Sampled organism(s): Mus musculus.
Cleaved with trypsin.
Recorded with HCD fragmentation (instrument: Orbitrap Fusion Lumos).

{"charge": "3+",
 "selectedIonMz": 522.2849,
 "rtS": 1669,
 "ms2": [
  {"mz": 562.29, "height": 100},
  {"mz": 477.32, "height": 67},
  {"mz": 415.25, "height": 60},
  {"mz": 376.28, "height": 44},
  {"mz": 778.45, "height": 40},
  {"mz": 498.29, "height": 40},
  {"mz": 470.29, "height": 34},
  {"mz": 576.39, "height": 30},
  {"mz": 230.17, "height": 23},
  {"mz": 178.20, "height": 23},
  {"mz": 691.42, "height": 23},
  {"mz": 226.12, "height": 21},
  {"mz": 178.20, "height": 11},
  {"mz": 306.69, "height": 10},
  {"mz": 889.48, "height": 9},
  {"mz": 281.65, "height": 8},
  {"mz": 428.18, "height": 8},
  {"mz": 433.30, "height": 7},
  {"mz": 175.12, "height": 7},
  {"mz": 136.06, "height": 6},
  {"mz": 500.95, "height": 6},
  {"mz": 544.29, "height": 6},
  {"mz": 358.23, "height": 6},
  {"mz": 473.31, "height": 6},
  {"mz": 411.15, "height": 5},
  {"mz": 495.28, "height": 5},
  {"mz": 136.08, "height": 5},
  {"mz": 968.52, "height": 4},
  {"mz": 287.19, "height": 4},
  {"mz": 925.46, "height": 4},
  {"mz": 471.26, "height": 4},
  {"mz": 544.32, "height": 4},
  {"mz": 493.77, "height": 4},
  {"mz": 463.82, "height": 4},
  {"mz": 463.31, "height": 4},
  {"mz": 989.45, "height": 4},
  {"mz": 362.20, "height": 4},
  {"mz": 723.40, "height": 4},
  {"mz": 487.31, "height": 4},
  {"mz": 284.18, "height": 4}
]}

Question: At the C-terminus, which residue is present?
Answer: The residue is lysine (K).

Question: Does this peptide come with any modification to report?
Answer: Yes, it bears a TMT 6/10/11-plex tag on the N-terminus, oxidation on M4 and a TMT 6/10/11-plex tag on K11.

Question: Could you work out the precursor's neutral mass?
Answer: Taking the proton mass 1.00728 off the m/z and then multiplying by 3 gives 1563.833 Da.

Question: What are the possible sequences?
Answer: [TMT6plex]-GAGM[Oxidation]PQSDVTK[TMT6plex] (confidence 99%)

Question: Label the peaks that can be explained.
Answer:
m/z 376.28: y1
m/z 477.32: y2
m/z 576.39: y3
m/z 691.42: y4
m/z 778.45: y5
m/z 287.19: b1
m/z 358.23: b2
m/z 415.25: b3
m/z 562.29: b4
m/z 989.45: b8
m/z 889.48: y6-NH3
m/z 493.77: y7-NH3++
m/z 498.29: b4-CH4SO
m/z 723.40: b6-CH4SO
m/z 925.46: b8-CH4SO
m/z 500.95: p-CH4SO+++
m/z 226.12: internal-PQ
m/z 428.18: internal-PQSD
m/z 230.17: whole tag